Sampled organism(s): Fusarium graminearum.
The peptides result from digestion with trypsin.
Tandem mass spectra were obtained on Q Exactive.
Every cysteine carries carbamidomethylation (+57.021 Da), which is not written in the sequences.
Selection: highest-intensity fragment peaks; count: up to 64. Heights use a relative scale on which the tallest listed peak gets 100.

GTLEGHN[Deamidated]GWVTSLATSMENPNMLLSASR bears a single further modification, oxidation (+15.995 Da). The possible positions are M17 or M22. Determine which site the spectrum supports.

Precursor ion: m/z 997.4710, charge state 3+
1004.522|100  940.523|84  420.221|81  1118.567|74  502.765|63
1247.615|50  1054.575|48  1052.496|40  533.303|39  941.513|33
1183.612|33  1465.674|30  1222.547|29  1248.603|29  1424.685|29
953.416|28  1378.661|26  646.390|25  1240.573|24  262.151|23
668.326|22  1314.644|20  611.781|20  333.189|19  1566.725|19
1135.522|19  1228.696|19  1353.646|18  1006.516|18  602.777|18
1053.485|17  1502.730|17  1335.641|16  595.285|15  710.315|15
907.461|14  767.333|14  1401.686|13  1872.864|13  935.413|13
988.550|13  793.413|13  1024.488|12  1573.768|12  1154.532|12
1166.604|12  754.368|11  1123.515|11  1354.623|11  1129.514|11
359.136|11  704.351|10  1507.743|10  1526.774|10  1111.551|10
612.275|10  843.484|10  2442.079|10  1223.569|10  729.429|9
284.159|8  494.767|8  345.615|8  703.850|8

Result: site M22, GTLEGHN[Deamidated]GWVTSLATSMENPNM[Oxidation]LLSASR. Take y(9)^2 at 502.765, y(9) at 1004.522 and y(10) at 1118.567: this evidence fits M22 and not M17.

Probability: 0.98
Fragment assignments:
- y(2), 262.151
- y(3), 333.189
- int. N[Deamidated]GW, 359.136
- y(4), 420.221
- y(9)^2, 502.765
- y(5), 533.303
- b(6), 595.285
- b(12)-H2O^2, 611.781
- b(12)-NH3^2, 612.275
- y(6), 646.390
- b(13)-H2O^2, 668.326
- b(14)-H2O^2, 703.850
- b(14)-H2O^2+i, 704.351
- b(7), 710.315
- y(7)-CH4SO, 729.429
- b(15)-H2O^2, 754.368
- b(8), 767.333
- y(8), 907.461
- b(9)-H2O, 935.413
- y(9)-CH4SO, 940.523
- b(9), 953.416
- y(9), 1004.522
- a(10), 1024.488
- b(10), 1052.496
- y(10), 1118.567
- b(11)-H2O, 1135.522
- y(11)-CH4SO, 1183.612
- b(12)-H2O, 1222.547
- b(12), 1240.573
- y(11), 1247.615
- y(12)-CH4SO, 1314.644
- b(13)-H2O, 1335.641
- b(13), 1353.646
- y(12), 1378.661
- y(13)-CH4SO, 1401.686
- b(14), 1424.685
- y(13), 1465.674
- y(14)-CH4SO, 1502.730
- y(14), 1566.725
- y(15)-CH4SO, 1573.768
- b(18), 1872.864